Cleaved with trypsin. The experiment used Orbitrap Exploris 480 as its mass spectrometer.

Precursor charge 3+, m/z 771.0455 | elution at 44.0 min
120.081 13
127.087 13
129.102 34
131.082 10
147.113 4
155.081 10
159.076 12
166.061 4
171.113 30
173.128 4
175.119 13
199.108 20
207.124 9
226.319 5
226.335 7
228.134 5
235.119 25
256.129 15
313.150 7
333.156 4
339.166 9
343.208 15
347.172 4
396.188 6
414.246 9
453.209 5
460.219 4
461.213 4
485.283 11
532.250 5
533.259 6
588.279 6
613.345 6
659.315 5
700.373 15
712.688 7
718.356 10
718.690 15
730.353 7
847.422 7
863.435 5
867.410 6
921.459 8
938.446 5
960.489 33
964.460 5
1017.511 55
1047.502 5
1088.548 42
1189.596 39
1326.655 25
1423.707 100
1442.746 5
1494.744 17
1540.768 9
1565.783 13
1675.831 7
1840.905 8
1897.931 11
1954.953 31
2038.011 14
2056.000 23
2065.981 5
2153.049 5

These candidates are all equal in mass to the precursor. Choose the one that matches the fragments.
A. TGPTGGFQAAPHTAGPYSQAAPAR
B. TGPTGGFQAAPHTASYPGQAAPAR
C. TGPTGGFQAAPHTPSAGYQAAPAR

The answer is TGPTGGFQAAPHTAGPYSQAAPAR, option A. b and y ion matches: 24 for A, 21 for B and 20 for C.

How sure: firm
Assignments:
175.119 y1
343.208 y3
414.246 y4
485.283 y5
613.345 y6
700.373 y7
863.435 y8
960.489 y9
1017.511 y10
1088.548 y11
1189.596 y12
1326.655 y13
1423.707 y14
1494.744 y15
1565.783 y16
847.422 y17^2
1840.905 y18
1897.931 y19
1954.953 y20
2056.000 y21
2153.049 y22
718.356 y22^3
159.076 b2
256.129 b3
2065.981 b22
1675.831 y17-H2O
339.166 b4-H2O
396.188 b5-H2O
453.209 b6-H2O
131.082 a2
228.134 a3
127.087 int GP-CO
155.081 int GP
171.113 int PT-CO
199.108 int PT
207.124 int PH-CO
235.119 int PH
313.150 int GPTG
333.156 int GFQ
347.172 int FQA
460.219 int PTGGF
588.279 int PTGGFQ
120.081 immonium F
718.690 y22^3+i